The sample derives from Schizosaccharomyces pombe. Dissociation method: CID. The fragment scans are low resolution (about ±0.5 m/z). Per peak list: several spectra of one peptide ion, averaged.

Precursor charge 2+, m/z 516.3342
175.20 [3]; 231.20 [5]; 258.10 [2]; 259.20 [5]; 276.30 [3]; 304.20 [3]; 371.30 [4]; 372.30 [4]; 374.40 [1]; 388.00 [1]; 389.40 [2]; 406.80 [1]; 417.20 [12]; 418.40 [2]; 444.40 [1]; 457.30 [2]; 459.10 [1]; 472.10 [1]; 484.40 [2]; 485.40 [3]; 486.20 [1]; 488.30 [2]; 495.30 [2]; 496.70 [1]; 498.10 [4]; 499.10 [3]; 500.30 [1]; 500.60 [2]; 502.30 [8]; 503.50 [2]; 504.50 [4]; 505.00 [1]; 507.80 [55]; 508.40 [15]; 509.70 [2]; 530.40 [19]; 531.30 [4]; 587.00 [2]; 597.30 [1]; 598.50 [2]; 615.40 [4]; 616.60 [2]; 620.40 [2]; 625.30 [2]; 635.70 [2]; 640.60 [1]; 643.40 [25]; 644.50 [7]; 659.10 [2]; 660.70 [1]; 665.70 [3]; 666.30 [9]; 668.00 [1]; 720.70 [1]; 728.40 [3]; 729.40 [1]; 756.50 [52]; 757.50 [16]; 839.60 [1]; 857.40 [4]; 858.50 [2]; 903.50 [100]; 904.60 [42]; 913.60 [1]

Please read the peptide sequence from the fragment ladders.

With m/z 516.3342 and charge 2+, the precursor has a neutral mass of 1030.654 Da.

Here is the y series, read from the C-terminus and starting from water plus a proton (19.018):
y1 175.20: +156.18 = R
y2 304.20: +129.00 = E
y3 417.20: +113.00 = L/I
y4 530.40: +113.20 = L/I
y5 643.40: +113.00 = L/I
y6 756.50: +113.10 = L/I
y7 903.50: +147.00 = F
Delta (MH+ - last y): 128.16 = K/Q

b-ion ladder, read starting at the N-terminus, from a single proton (1.007):
b2 276.30: +275.29 = a gap, perhaps F + K/Q, or K/Q + M(+15.99)
b3 389.40: +113.10 = L/I
b4 502.30: +112.90 = L/I
b5 615.40: +113.10 = L/I
b6 728.40: +113.00 = L/I
b7 857.40: +129.00 = E
End of the b ladder to MH+ - H2O: 156.25 = R

KFLLLIER matches; calculated mass 1030.654 Da. Telling L from I or K from Q takes more than these masses.

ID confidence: almost certain
Peak identities: y(1)+ (175.20), b(2)-H2O+ (258.10), b(2)-NH3+ (259.20), b(2)+ (276.30), y(2)+ (304.20), b(3)-H2O+ (371.30), b(3)+ (389.40), y(3)+ (417.20), y(3)+ isotope (418.40), b(4)-H2O+ (484.40), b(4)-NH3+ (485.40), b(4)-NH3+ isotope (486.20), b(4)+ (502.30), precursor-H2O++ (507.80), y(4)+ (530.40), y(4)+ isotope (531.30), b(5)+ (615.40), b(5)+ isotope (616.60), y(5)-H2O+ (625.30), y(5)+ (643.40), y(5)+ isotope (644.50), b(6)+ (728.40), b(6)+ isotope (729.40), y(6)+ (756.50), y(6)+ isotope (757.50), b(7)+ (857.40), b(7)+ isotope (858.50), y(7)+ (903.50), y(7)+ isotope (904.60)